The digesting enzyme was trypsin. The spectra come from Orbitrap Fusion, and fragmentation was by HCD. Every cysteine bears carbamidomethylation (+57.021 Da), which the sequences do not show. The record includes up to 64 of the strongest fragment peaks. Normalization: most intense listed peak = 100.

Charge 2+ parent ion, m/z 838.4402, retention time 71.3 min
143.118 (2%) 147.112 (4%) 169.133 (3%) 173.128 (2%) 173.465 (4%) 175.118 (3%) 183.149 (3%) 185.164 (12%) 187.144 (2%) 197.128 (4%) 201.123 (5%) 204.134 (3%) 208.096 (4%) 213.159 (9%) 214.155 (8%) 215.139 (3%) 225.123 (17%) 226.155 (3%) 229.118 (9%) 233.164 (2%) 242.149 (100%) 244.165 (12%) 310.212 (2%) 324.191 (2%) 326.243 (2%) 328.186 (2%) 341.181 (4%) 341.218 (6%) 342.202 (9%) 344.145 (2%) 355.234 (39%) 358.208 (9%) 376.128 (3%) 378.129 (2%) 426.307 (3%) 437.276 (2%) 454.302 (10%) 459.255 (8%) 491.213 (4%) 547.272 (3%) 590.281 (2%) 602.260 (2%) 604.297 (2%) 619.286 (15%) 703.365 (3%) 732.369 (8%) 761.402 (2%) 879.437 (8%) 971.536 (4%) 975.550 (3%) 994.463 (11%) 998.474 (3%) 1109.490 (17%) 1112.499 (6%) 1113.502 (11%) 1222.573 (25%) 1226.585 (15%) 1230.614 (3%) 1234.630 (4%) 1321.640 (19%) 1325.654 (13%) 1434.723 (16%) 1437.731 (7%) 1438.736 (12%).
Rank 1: IQIVLDDFICTNPK (0.99)
Theoretical neutral mass: 1674.8651 Da | Mass error: +0.4 ppm | Bonds covered: 12 of 13 | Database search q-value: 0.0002 | Neutral mass: 1674.866 Da | Residues the ladder does not order: I1-Q2
Assigned peaks:
143.118 (2%) [?] 147.112 (4%) [y1] 169.133 (3%) [?] 173.128 (2%) [?] 173.465 (4%) [?] 175.118 (3%) [?] 183.149 (3%) [?] 185.164 (12%) [internal-IV-CO] 187.144 (2%) [?] 197.128 (4%) [?] 201.123 (5%) [internal-LD-CO] 204.134 (3%) [?] 208.096 (4%) [?] 213.159 (9%) [internal-IV] 214.155 (8%) [a2] 215.139 (3%) [?] 225.123 (17%) [b2-NH3] 226.155 (3%) [y2-H2O] 229.118 (9%) [internal-LD] 233.164 (2%) [?] 242.149 (100%) [b2] 244.165 (12%) [y2] 310.212 (2%) [?] 324.191 (2%) [?] 326.243 (2%) [internal-IVL] 328.186 (2%) [internal-VLD] 341.181 (4%) [y3-NH3] 341.218 (6%) [internal-QIV] 342.202 (9%) [?] 344.145 (2%) [internal-LDD] 355.234 (39%) [b3] 358.208 (9%) [y3] 376.128 (3%) [internal-CTN] 378.129 (2%) [internal-DDF] 426.307 (3%) [a4] 437.276 (2%) [b4-NH3] 454.302 (10%) [b4] 459.255 (8%) [y4] 491.213 (4%) [internal-LDDF] 547.272 (3%) [?] 590.281 (2%) [?] 602.260 (2%) [y5-NH3] 604.297 (2%) [?] 619.286 (15%) [y5] 703.365 (3%) [?] 732.369 (8%) [y6] 761.402 (2%) [?] 879.437 (8%) [y7] 971.536 (4%) [?] 975.550 (3%) [?] 994.463 (11%) [y8] 998.474 (3%) [?] 1109.490 (17%) [y9] 1112.499 (6%) [?] 1113.502 (11%) [?] 1222.573 (25%) [y10] 1226.585 (15%) [?] 1230.614 (3%) [?] 1234.630 (4%) [?] 1321.640 (19%) [y11] 1325.654 (13%) [?] 1434.723 (16%) [y12] 1437.731 (7%) [?] 1438.736 (12%) [?].